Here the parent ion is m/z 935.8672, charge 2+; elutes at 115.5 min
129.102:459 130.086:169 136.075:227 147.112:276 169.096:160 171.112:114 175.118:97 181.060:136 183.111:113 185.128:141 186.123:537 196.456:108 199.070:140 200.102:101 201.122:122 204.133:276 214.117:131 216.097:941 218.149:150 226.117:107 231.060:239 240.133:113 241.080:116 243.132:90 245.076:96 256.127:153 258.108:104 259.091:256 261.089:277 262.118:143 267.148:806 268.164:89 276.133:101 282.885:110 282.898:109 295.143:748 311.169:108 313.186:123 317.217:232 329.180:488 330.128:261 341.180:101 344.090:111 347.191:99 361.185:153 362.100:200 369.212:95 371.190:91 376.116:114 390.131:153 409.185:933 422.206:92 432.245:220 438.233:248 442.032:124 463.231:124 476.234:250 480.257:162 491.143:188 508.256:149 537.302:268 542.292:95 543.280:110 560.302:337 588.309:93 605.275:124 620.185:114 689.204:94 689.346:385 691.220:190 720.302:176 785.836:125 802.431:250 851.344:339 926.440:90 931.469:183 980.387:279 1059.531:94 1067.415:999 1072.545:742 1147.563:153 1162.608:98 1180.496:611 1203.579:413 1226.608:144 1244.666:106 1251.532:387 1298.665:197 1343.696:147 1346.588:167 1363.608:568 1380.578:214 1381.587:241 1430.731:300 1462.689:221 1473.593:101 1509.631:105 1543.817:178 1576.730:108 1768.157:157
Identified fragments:
147.112: y1
218.149: y2
347.191: y3
476.234: y4
605.275: y5
720.302: y6
851.344: y7
980.387: y8
1067.415: y9
1180.496: y10
1251.532: y11
1380.578: y12
1509.631: y13
231.060: b2
362.100: b3
491.143: b4
620.185: b5
691.220: b6
129.102: y1-H2O
130.086: y1-NH3
201.122: y2-NH3
329.180: y3-H2O
344.090: b3-H2O
330.128: int EEA
376.116: int DME
390.131: int MEE
1381.587: y12 13C
Candidates, best first:
* DDMEEALSEMDEEEAK 0.99
Mods: none; Monoisotopic mass: 1869.7132 Da; Precursor mass error: +3.5 ppm; Matched intensity: 31%; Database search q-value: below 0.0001; Protein: Calreticulin (calr3b, A0A671YXA4); Protein positions: 391-406; Measured neutral mass: 1869.720 Da; Order not shown by the fragments: none
Looks chimeric with: FFNVC(cam)GSQELEQDLGK, 2+, precursor 935.93. Ions: y2 204.133, b2 295.143, y3 317.217, b3 409.185, y4 432.245, b4 508.256, y5 560.302, y6 689.346, y7 802.431, y8 931.469, y9 1059.531, y11 1203.579, y12 1363.608, y14 1576.730

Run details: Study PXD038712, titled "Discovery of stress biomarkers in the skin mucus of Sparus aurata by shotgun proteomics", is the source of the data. The sample was prepared from Sparus aurata. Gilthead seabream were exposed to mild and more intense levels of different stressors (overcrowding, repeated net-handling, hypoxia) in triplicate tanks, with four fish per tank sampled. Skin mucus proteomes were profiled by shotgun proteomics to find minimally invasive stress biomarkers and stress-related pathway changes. Sample conditions: material: skin mucus; treatment: repeated net-handling. Digested with trypsin. Spectra were acquired on Q Exactive.